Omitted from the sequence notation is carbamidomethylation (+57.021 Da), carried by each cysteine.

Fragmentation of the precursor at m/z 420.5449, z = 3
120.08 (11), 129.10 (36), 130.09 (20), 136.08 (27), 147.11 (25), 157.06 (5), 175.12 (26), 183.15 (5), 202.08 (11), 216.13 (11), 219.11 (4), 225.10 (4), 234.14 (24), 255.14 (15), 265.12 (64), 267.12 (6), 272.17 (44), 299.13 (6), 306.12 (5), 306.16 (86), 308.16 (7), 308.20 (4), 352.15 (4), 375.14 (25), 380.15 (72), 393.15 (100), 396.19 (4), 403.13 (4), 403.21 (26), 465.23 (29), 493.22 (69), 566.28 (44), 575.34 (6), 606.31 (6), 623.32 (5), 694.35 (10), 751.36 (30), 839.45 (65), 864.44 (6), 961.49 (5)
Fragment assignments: y1 +R 175.12, y2 +P 272.17, y3 +M 403.21, y4 +Y 566.28, y7 +GGA 751.36, y8 +L 864.44, y9 +P 961.49, b2 +SN 202.08, b3 +P 299.13, b4 +P 396.19, b7 +LGG 623.32, b8 +A 694.35, y2-17 255.14, PPL internal 308.20, immonium Y 136.08
Hits:
- SNPPLGGAYMPR (0.99)
Molecular formula: C55H86N16O16S; Monoisotopic mass: 1258.6128 Da; Cleavages seen: 9 of 11; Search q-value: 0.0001; Protein match: Staphylococcal nuclease domain-containing protein 1 (LOC113498757, A0A7E5W287); Protein's organism: Trichoplusia ni; Order not shown by the fragments: S1-N2

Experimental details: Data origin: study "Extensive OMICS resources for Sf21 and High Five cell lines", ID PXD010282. Species in the dataset: Spodoptera frugiperda and Trichoplusia ni. Recorded for this sample: strain: High Five; material: cells; extract: tryptic peptides, high pH reversed-phase prefractionated; method: MaxQuant Andromeda peak list, HCD FTMS. The sample was digested using trypsin. Fragment peaks have been charge-reduced to 1+ wherever their charge could be determined.